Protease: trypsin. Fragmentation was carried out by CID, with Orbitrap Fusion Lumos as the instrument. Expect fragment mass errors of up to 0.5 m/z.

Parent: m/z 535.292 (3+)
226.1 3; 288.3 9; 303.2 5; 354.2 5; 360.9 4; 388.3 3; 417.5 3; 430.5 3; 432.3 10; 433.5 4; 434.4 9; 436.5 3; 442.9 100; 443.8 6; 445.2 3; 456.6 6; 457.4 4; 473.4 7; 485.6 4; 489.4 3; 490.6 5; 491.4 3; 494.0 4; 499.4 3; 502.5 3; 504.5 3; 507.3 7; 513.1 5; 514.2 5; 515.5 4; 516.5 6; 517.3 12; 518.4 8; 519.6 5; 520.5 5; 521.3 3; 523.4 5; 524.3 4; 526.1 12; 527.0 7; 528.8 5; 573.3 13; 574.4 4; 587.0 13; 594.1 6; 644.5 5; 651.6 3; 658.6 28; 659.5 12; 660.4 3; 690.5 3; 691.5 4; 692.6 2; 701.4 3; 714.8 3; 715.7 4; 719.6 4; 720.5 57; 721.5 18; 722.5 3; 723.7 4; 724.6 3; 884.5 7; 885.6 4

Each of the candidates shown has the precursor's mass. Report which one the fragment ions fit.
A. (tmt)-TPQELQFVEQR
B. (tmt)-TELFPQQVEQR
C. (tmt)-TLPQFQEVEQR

B, (tmt)-TELFPQQVEQR.

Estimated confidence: 99%
Assigned peaks:
432.3  y3
433.5  y3 M+1
442.9  y7^2
573.3  b3 or y9^2
587.0  b8^2
720.5  b4
721.5  b4 M+1
884.5  y7
885.6  y7 M+1